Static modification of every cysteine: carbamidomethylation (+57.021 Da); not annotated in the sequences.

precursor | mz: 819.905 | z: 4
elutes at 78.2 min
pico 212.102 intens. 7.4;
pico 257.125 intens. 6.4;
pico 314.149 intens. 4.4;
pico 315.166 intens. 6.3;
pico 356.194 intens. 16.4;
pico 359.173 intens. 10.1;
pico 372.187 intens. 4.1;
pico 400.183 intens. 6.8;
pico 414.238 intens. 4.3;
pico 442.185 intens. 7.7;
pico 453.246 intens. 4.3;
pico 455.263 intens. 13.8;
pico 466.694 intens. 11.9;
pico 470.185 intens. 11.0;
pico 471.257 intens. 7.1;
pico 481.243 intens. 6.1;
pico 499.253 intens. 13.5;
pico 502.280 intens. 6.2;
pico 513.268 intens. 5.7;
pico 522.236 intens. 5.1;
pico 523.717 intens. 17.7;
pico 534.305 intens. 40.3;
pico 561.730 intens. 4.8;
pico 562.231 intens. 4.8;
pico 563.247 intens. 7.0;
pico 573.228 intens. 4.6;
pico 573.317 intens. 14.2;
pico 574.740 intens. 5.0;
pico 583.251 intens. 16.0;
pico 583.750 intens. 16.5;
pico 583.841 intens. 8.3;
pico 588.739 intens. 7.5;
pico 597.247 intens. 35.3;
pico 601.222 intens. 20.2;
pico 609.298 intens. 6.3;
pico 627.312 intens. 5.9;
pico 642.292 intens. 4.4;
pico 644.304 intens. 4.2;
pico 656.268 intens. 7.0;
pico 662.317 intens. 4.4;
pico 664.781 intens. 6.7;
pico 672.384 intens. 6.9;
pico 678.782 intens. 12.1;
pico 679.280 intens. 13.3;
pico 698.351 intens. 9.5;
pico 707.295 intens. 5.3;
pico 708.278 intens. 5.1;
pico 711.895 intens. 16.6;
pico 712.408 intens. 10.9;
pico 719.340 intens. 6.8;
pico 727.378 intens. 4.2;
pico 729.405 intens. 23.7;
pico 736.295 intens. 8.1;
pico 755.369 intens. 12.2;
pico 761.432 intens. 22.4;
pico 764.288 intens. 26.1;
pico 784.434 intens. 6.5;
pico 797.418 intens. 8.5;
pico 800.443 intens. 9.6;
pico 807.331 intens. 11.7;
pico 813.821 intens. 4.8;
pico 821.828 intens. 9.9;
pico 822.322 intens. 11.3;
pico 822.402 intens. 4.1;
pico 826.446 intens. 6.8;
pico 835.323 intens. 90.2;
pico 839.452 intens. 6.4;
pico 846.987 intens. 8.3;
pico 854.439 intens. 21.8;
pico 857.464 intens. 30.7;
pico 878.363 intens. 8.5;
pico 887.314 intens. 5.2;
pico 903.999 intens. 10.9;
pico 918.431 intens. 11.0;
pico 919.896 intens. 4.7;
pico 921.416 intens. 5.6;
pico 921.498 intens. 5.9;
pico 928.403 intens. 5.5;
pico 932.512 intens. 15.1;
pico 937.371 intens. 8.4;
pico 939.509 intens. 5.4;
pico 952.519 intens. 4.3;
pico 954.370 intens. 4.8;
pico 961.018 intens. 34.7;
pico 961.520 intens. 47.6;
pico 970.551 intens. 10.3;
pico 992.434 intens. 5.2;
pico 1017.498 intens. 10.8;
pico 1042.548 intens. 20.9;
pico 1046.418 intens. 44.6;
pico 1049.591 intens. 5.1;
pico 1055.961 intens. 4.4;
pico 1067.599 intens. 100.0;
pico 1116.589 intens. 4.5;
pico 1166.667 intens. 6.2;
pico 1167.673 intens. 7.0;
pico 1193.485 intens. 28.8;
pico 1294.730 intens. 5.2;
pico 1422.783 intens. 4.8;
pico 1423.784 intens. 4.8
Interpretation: GGSMHMYAPNFYGGN(+0.98)GIVGAQVPLGAGVAFAHK 90%
Modifications: deamidation on N15
Molecular formula: C148H218N40O41S2
Intensity explained: 71%
Backbone bonds with an ion: 23 of 32
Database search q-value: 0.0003
Stretches of unproven order: G1-H5, N15-G16, G19-A20, F30-K33
Identified fragments: 212.102: PN internal, 257.125: GAQ internal, 356.194: VGAQ internal, 359.173: PNF internal, 442.185: a5, 466.694: b9^2, 470.185: b5, 502.280: y4, 522.236: PNFY internal, 523.717: b10^2, 534.305: y11^2, 573.228: a6, 573.317: y5, 583.841: y12^2, 588.739: b11-NH3^2, 597.247: b11^2, 601.222: b6, 672.384: y6, 678.782: b12^2, 679.280: b12^2 isotope, 707.295: b13^2, 711.895: y15^2, 729.405: y7, 736.295: a7, 761.432: y16^2, 764.288: b7, 800.443: y8, 807.331: a8, 821.828: b16^2, 822.322: b16^2 isotope, 835.323: b8, 857.464: y9, 878.363: b17^2, 903.999: y19^2, 932.512: y20^2, 952.519: y21-NH3^2, 961.018: y21^2, 961.520: y21^2 isotope, 970.551: y10, 1042.548: y22^2, 1046.418: b10, 1055.961: b21^2, 1067.599: y11, 1166.667: y12, 1167.673: y12 isotope, 1193.485: b11, 1294.730: y13, 1422.783: y15, 1423.784: y15 isotope

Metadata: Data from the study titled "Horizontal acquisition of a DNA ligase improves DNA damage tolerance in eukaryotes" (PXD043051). The sample under study is from Adineta vaga. Sample conditions: material: whole animal soluble protein extract. The digestion used trypsin. For these measurements the instrument was timsTOF Pro.